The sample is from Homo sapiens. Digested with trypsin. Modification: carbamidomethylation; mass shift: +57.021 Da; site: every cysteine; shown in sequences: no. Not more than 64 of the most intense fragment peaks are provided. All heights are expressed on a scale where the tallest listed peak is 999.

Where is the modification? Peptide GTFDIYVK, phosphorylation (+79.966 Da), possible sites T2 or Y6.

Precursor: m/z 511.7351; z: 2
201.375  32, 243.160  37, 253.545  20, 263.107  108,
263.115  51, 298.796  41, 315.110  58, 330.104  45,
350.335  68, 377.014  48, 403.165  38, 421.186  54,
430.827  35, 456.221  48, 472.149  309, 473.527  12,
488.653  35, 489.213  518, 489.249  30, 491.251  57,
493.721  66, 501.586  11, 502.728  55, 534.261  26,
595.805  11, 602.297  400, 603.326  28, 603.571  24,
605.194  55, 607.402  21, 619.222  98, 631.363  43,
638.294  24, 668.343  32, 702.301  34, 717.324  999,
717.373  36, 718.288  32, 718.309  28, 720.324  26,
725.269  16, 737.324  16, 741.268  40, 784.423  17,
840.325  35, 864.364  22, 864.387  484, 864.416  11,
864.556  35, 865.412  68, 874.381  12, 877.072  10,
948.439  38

The modified site is Y6, giving GTFDIY(ph)VK. Checked against y3 at 489.213, y5 at 717.324 and y6 at 864.387: Y6 fits, no fit for T2.

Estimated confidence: 0.99
Ions assigned: 403.165 b4-18; 472.149 int(DIY(ph)); 489.213 y3; 502.728 p-18^2; 534.261 b5; 602.297 y4; 619.222 int(FDIY(ph)); 717.324 y5; 864.387 y6